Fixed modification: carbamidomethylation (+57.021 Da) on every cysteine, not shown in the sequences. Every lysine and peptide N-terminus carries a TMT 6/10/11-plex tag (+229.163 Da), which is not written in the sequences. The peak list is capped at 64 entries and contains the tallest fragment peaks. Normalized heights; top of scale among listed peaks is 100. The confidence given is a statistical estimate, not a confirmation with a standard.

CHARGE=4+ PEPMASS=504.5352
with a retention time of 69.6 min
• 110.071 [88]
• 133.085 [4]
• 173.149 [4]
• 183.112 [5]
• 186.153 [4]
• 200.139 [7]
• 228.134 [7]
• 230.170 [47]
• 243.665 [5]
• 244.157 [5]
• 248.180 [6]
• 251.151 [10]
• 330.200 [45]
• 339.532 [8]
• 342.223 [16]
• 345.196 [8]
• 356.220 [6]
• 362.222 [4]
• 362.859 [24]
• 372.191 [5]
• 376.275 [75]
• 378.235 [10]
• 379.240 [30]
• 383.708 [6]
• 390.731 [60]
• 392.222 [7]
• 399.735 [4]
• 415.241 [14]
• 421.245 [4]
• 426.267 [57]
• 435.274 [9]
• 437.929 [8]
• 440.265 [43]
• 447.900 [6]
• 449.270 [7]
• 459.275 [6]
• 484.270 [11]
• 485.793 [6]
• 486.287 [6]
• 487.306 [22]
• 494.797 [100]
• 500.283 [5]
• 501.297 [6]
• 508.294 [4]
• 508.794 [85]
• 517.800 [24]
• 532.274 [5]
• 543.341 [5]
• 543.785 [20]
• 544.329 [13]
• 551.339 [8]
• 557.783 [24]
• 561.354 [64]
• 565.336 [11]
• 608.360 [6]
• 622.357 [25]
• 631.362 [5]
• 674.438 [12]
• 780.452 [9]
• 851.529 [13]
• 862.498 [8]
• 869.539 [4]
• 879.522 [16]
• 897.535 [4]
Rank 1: DRPLS(+79.97)VHLNLGQK
Est. probability: 0.99
Chemical formula: C80[13C]8H150N23[15N]2O26P | Monoisotopic mass: 2014.1131 Da | Precursor mass error: -0.7 ppm | Explained intensity: 58%
Fragment assignments: 110.071 -> immonium H | 200.139 -> LN-CO internal | 228.134 -> LN internal | 230.170 -> cleaved tag | 244.157 -> y2-NH3^2 | 251.151 -> b2^2 | 345.196 -> b1 | 356.220 -> b4^2 | 372.191 -> b7^3 | 376.275 -> y1 | 390.731 -> b5-H3PO4^2 | 440.265 -> b6-H3PO4^2 | 447.900 -> b9^3 | 484.270 -> b2-NH3 | 487.306 -> y2-NH3 | 500.283 -> p-NH3^4 | 501.297 -> b2 | 508.794 -> b7-H3PO4^2 | 543.341 -> y3-H2O | 544.329 -> y3-NH3 | 557.783 -> b7^2 | 561.354 -> y3 | 565.336 -> b8-H3PO4^2 | 622.357 -> b9-H3PO4^2 | 674.438 -> y4 | 780.452 -> b5-H3PO4 | 879.522 -> b6-H3PO4

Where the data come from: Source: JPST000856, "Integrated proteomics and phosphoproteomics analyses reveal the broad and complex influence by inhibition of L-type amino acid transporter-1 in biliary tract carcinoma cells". Material from Homo sapiens was analysed. Experimental condition: strain: HuCCT1; material: biliary tract cancer cells; extract: IMAC phosphopeptide enrichment. Protein digestion was performed with trypsin. The peptides were measured on Q Exactive.